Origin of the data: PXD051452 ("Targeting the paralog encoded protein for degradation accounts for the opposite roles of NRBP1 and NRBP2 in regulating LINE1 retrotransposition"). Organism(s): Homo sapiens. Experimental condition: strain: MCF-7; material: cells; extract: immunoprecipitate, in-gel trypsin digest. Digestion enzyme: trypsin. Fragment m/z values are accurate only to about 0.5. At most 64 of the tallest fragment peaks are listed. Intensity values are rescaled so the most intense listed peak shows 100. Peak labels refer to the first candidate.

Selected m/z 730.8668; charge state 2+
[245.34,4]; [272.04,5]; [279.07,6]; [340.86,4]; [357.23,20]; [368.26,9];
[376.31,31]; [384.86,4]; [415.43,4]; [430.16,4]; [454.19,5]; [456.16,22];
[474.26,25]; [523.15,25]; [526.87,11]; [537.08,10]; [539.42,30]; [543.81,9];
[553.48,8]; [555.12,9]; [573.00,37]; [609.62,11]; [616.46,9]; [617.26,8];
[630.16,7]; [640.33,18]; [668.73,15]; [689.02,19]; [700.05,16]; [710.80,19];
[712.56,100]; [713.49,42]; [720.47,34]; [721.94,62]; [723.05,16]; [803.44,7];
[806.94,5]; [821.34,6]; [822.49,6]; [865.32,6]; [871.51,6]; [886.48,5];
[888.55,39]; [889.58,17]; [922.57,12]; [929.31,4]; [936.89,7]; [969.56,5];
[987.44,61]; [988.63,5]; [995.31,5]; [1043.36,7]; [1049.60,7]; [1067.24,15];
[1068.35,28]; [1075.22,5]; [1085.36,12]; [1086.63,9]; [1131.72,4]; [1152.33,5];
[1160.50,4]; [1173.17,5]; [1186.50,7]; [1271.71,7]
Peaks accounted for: 357.23 [b_4-H2O] | 376.31 [y_3] | 456.16 [b_5-H2O] | 474.26 [b_5] | 539.42 [y_4] | 543.81 [y_9^2+] | 640.33 [y_5] | 720.47 [b_7] | 721.94 [prec-H2O^2+] | 803.44 [b_8-H2O] | 821.34 [b_8] | 871.51 [y_7-NH3] | 888.55 [y_7] | 889.58 [y_7 13C] | 922.57 [b_9] | 969.56 [y_8-H2O] | 987.44 [y_8] | 988.63 [y_8 13C] | 1085.36 [b_10] | 1086.63 [y_9] | 1186.50 [b_11]
Putative peptide: (ac)-SSASVVFTTYTQK
Confidence in the match: fairly high
Molecular formula: C65H101N15O23
Monoisotopic mass: 1459.7195 Da
Intensity explained: 45%
Species: Homo sapiens
Observed mass: 1459.719 Da
Residues the ladder does not order: S1-S4, Q12-K13